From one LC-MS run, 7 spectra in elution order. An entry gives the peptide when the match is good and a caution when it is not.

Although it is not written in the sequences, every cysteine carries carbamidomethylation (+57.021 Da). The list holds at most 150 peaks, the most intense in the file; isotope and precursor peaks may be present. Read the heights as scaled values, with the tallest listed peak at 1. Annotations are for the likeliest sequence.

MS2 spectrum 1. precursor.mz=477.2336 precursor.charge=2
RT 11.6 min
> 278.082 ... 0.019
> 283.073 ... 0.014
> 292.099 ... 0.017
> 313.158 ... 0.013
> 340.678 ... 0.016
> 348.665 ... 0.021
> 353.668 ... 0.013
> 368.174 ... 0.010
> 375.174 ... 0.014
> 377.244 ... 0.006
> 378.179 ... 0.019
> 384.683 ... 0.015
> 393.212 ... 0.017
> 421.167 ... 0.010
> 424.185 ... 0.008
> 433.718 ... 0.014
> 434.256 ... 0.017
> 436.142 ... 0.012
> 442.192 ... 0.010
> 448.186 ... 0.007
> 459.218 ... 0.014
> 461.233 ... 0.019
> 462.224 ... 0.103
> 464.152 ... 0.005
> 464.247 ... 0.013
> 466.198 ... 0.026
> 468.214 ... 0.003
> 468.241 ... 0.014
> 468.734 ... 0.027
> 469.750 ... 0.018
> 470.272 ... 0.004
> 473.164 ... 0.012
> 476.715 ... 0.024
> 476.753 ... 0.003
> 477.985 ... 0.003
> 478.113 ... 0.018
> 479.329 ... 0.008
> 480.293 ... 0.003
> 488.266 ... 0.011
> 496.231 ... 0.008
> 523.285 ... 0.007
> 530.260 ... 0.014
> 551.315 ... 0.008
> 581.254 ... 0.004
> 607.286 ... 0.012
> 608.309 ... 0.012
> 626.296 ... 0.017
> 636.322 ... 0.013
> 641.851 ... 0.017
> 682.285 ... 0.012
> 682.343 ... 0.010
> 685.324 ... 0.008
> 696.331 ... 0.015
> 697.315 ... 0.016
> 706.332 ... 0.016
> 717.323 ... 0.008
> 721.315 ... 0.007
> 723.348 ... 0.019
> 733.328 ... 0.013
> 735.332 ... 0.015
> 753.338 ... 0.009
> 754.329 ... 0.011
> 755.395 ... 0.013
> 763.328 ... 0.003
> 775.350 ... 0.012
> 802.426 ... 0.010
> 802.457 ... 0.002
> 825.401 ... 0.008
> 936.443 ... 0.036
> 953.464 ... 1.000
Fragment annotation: no assignments
Top hit: none found

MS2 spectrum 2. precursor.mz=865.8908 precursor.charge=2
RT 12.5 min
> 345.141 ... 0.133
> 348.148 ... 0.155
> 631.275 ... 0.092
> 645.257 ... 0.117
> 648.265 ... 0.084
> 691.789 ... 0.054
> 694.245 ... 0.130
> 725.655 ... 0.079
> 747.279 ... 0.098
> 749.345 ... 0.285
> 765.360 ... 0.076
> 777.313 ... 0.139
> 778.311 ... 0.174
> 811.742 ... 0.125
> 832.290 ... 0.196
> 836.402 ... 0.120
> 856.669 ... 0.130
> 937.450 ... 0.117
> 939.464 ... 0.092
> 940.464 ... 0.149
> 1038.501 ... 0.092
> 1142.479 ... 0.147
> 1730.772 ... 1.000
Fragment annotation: no assignments
Top hit: no peptide assigned

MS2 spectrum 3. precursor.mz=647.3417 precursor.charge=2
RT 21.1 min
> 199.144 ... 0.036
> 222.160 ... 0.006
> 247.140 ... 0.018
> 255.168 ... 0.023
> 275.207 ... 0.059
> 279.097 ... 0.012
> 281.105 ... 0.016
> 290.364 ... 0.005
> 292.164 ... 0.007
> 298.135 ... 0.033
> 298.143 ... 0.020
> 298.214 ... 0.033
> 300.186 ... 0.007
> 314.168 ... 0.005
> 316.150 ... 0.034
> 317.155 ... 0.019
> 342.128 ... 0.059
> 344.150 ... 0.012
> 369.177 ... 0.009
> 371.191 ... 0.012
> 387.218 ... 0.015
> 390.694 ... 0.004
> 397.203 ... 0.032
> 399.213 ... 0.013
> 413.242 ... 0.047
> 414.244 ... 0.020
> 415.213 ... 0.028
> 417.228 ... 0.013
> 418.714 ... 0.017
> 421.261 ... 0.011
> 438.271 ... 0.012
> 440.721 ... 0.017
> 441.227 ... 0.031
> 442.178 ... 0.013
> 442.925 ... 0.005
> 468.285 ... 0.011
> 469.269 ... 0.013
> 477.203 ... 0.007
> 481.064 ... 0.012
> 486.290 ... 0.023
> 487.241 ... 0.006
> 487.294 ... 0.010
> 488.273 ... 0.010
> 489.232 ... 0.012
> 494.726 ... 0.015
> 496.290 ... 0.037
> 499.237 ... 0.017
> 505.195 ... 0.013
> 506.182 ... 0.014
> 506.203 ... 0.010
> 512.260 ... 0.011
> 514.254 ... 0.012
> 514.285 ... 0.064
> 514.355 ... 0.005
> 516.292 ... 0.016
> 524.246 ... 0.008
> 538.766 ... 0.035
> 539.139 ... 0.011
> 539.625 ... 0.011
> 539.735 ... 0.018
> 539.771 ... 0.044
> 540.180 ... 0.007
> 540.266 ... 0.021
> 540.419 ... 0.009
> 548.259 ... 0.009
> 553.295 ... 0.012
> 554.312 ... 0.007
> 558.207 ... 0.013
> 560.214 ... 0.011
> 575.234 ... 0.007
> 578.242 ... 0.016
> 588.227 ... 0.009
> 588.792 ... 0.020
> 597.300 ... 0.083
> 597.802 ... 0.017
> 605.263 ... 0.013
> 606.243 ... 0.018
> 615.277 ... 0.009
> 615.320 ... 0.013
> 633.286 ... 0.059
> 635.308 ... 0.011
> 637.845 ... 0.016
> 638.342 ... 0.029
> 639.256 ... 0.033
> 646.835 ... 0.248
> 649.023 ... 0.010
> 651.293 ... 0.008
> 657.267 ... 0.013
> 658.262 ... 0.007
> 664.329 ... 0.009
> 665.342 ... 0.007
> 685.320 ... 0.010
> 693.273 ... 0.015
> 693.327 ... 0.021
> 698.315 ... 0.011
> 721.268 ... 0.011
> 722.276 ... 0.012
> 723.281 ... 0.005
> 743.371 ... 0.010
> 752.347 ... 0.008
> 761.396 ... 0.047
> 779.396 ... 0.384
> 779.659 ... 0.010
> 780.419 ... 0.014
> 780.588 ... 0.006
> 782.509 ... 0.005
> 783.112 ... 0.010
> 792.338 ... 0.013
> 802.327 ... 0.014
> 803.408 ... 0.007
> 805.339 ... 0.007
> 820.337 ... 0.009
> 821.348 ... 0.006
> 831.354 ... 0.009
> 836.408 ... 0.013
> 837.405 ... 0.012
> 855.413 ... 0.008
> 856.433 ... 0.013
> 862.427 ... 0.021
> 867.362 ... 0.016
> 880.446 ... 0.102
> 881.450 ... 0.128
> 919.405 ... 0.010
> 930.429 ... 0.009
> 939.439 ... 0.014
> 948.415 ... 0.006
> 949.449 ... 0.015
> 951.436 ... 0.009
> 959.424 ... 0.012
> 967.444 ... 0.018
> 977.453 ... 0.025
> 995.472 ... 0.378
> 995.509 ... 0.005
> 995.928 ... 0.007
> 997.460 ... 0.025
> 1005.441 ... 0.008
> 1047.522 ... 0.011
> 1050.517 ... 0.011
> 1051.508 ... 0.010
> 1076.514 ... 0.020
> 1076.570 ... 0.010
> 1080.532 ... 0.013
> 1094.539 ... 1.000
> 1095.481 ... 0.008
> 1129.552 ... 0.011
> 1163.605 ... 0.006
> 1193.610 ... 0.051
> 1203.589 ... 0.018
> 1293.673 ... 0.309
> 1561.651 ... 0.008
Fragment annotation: no assignments
Top hit: unassigned
Several fragments fit a peptide of similar m/z: VVVDTPEDYKK, charge 2, m/z 646.84; its peaks: b2 199.144, y2 275.207, b3 298.214, b4 413.242, y3 438.271, b5 514.285, y4 553.295, y6 779.396, b8 855.413, y7 880.446, y8 995.472, y9 1094.539, y10 1193.610

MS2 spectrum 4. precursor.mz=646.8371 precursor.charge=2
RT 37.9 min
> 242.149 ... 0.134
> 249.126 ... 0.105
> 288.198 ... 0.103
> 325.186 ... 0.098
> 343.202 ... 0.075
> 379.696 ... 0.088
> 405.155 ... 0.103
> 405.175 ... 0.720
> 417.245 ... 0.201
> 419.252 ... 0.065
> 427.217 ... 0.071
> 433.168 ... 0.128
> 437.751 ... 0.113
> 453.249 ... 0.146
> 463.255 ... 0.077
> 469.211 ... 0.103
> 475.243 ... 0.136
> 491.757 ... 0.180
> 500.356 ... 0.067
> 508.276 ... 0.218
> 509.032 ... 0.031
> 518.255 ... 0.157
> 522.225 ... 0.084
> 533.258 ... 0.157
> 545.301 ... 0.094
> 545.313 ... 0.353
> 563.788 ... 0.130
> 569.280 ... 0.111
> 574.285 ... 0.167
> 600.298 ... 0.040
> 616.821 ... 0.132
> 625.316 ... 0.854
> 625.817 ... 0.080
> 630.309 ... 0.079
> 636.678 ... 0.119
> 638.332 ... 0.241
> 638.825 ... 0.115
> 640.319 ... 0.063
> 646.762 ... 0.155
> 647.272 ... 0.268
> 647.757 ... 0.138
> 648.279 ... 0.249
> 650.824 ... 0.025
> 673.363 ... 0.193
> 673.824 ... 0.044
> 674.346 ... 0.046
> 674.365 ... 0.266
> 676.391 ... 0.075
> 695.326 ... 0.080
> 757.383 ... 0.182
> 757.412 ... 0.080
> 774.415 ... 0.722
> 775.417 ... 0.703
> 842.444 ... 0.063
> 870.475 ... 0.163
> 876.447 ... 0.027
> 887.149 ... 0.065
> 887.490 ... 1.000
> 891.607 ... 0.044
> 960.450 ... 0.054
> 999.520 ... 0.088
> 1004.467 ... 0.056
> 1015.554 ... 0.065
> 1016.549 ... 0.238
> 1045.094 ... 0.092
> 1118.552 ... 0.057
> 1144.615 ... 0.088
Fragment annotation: no assignments
Top hit: not identified
Several fragments fit a peptide of similar m/z: FEQLTQQEIR, charge 2, m/z 646.33; its peaks: b3 405.175, y3 417.245, y4 545.301, y5 673.363, y6 774.415, y7 887.490, b8 1004.467, y8 1015.554

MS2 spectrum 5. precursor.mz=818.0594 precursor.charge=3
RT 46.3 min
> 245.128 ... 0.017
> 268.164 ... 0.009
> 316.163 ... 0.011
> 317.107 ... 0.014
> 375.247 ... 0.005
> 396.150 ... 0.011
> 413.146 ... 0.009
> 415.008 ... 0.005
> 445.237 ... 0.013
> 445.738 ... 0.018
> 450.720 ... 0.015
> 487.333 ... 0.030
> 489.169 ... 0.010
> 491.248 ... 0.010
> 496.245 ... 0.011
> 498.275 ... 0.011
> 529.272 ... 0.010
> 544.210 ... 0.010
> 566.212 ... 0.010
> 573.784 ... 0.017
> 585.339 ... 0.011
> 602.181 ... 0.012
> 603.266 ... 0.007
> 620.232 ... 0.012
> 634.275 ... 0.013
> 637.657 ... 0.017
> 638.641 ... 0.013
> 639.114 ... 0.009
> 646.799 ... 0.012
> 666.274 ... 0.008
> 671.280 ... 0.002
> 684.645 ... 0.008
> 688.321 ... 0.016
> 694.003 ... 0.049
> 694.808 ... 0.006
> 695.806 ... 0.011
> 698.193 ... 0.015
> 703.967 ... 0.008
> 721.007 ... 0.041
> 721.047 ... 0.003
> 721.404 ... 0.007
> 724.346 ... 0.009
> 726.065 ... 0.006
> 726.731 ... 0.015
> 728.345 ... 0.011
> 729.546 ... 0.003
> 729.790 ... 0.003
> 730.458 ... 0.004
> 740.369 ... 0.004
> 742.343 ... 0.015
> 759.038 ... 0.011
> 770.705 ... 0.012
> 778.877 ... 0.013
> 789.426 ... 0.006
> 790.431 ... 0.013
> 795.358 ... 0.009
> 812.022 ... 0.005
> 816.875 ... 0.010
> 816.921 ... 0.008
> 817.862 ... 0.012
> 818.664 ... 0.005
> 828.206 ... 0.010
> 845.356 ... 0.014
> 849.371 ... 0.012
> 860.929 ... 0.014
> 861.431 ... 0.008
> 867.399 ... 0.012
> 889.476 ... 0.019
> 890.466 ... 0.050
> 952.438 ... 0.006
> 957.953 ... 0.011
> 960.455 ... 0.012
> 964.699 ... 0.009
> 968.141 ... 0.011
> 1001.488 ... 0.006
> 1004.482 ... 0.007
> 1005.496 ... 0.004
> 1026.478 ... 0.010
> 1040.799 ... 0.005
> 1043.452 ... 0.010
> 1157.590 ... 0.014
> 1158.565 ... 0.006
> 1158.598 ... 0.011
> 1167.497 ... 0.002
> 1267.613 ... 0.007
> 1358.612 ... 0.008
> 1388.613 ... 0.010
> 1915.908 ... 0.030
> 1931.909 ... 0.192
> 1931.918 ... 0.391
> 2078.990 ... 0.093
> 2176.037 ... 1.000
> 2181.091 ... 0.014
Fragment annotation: no assignments
Top hit: not identified

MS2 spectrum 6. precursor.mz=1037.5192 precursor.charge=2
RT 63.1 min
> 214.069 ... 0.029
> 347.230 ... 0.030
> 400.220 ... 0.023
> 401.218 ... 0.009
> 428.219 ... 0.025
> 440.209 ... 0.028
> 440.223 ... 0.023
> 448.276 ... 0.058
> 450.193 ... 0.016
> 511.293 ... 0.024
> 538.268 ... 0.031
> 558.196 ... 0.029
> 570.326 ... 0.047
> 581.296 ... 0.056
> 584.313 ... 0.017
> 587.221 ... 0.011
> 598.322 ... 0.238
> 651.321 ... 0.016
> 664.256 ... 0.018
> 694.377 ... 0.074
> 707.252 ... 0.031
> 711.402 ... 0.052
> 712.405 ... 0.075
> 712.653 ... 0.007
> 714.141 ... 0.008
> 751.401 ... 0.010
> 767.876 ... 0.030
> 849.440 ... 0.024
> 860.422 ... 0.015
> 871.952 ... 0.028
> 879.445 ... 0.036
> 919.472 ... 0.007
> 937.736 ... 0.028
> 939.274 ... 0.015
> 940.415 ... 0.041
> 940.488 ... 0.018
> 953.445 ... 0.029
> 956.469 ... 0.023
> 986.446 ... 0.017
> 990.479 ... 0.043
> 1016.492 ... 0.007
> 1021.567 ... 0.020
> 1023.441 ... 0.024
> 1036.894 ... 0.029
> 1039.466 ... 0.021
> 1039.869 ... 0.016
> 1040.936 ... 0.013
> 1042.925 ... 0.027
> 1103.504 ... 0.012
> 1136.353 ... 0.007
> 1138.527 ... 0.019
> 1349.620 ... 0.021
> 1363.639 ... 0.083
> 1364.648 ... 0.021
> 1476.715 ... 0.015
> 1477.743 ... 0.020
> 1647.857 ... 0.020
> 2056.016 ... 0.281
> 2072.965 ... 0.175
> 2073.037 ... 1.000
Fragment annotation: no assignments
Top hit: no confident match

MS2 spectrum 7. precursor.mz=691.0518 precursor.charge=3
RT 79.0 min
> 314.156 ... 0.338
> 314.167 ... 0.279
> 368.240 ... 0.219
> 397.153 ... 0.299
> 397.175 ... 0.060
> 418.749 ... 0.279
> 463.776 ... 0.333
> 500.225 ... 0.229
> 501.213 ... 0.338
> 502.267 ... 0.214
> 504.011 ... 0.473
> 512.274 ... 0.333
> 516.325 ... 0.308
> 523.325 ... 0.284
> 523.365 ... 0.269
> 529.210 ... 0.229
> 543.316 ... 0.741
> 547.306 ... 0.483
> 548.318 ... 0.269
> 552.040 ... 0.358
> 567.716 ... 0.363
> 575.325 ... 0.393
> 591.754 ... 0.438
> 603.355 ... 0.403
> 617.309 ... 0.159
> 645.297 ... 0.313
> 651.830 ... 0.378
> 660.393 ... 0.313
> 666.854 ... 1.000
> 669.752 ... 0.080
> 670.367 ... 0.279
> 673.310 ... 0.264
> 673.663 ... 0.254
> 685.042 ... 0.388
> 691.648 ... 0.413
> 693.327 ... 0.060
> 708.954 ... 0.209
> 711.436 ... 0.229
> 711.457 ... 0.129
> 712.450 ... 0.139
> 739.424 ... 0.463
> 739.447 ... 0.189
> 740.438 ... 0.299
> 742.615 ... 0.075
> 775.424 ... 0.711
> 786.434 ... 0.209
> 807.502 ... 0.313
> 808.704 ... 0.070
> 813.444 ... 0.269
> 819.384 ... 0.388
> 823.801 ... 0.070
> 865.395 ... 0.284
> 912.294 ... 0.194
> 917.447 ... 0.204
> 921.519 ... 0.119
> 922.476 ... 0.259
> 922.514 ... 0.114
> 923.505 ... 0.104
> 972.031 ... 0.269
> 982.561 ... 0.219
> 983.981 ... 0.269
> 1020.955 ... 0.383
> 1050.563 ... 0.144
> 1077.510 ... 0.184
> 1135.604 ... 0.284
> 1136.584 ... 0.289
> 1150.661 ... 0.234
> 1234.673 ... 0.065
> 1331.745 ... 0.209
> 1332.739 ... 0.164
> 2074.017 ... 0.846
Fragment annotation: no assignments
Top hit: no reliable match
Several fragments fit a peptide of similar m/z: VKTDVPVPVDVFNIADITK, charge 3, m/z 690.72; its peaks: b5 543.316, y5 547.306, y6 660.393, y10 1135.604, y11 1234.673

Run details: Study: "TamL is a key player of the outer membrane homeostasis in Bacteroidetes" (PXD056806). This sample is of Flavobacterium johnsoniae origin. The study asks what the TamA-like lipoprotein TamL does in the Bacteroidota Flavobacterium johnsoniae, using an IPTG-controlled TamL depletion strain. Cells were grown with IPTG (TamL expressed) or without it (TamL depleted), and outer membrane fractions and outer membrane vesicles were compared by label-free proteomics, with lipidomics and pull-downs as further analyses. Enzymatic digestion was performed using trypsin. Measured on timsTOF Pro.